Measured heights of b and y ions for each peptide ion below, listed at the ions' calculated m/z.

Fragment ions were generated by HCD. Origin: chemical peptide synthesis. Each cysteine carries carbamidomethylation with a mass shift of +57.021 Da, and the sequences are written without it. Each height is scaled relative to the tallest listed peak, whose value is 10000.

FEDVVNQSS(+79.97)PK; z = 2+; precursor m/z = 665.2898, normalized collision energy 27
```
* (1053.46,10000) [y9]
* (839.37,7598) [y7]
* (392.15,6602) [b3]
* (277.12,5200) [b2]
* (740.30,5098) [y6]
* (491.21,2700) [b4]
* (938.43,2400) [y8]
* (498.20,900) [y4]
* (590.28,900) [b5]
* (244.17,800) [y2]
* (1182.50,700) [y10]
* (411.16,600) [y3]
* (147.11,500) [y1]
* (626.25,500) [y5]
```

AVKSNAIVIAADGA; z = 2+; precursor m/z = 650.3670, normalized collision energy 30
```
* (783.47,10000) [b8]
* (684.40,5298) [b7]
* (392.24,5200) [b8(2+)]
* (262.10,3999) [y3]
* (147.08,3701) [y2]
* (404.18,3401) [y5]
* (896.56,3000) [b9]
* (448.78,2900) [b9(2+)]
* (333.14,1899) [y4]
* (484.30,1899) [b10(2+)]
* (517.26,1899) [y6]
* (571.32,1899) [b6]
* (967.59,1700) [b10]
* (342.71,1400) [b7(2+)]
* (1129.62,1200) [y12]
* (171.11,700) [b2]
* (500.28,700) [b5]
* (1038.63,700) [b11]
* (1153.66,600) [b12]
* (299.21,500) [b3]
* (616.33,500) [y7]
```

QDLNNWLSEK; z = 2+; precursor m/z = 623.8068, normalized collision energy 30
```
* (363.19,10000) [y3]
* (890.44,5400) [y7]
* (476.27,4700) [y4]
* (1003.52,4299) [y8]
* (776.39,4099) [y6]
* (662.35,3701) [y5]
* (244.09,3000) [b2]
* (147.11,2800) [y1]
* (1118.55,2400) [y9]
* (276.16,1500) [y2]
* (357.18,1200) [b3]
* (445.72,300) [y7(2+)]
* (502.26,300) [y8(2+)]
* (884.43,300) [b7]
* (1100.50,300) [b9]
* (471.22,200) [b4]
* (585.26,200) [b5]
```

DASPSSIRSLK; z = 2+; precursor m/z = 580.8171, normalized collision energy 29
```
* (444.27,10000) [y8(2+)]
* (887.53,6001) [y8]
* (487.79,5601) [y9(2+)]
* (187.07,2500) [b2]
* (523.30,1500) [y10(2+)]
* (790.48,1500) [y7]
* (274.10,1400) [b3]
* (974.56,1000) [y9]
* (703.45,800) [y6]
* (147.11,700) [y1]
* (1014.52,600) [b10]
* (503.33,300) [y4]
* (616.41,300) [y5]
* (395.74,200) [y7(2+)]
* (901.44,200) [b9]
* (347.23,100) [y3]
* (814.41,100) [b8]
```

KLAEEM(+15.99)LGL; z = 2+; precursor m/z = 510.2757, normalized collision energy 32
```
* (718.34,10000) [b6]
* (189.12,7900) [y2]
* (132.10,6699) [y1]
* (571.31,4600) [b5]
* (359.68,3999) [b6(2+)]
* (888.45,3101) [b8]
* (831.43,2700) [b7]
* (442.27,1300) [b4]
* (313.22,1200) [b3]
* (302.21,900) [y3]
* (242.19,800) [b2]
* (449.24,200) [y4]
* (578.29,200) [y5]
```

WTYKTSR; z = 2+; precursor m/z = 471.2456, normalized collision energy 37
```
* (654.36,10000) [y5]
* (755.40,8198) [y6]
* (363.20,6001) [y3]
* (491.29,5801) [y4]
* (175.12,2700) [y1]
* (262.15,1200) [y2]
* (378.21,1100) [y6(2+)]
* (288.13,900) [b2]
* (327.68,700) [y5(2+)]
* (246.15,300) [y4(2+)]
```

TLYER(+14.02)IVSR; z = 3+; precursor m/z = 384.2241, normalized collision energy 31
```
* (468.77,10000) [y7(2+)]
* (525.31,2300) [y8(2+)]
* (387.24,1000) [y6(2+)]
* (322.71,900) [y5(2+)]
* (175.12,800) [y1]
* (474.30,800) [y4]
* (215.14,500) [b2]
* (361.22,400) [y3]
* (262.15,200) [y2]
```

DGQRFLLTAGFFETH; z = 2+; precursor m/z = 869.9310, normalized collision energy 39
```
* (156.08,10000) [y1]
* (257.12,3000) [y2]
* (1059.56,1801) [b10]
* (1206.63,800) [b11]
* (457.22,700) [b4]
* (1482.74,600) [b13]
* (717.37,500) [b6]
* (830.45,500) [b7]
* (386.17,400) [y3]
* (301.11,300) [b3]
* (533.24,300) [y4]
* (604.28,300) [b5]
* (931.50,300) [b8]
* (1002.54,300) [b9]
* (466.25,200) [b8(2+)]
* (1353.69,200) [b12]
* (173.06,100) [b2]
* (530.28,100) [b10(2+)]
* (737.33,100) [y6]
```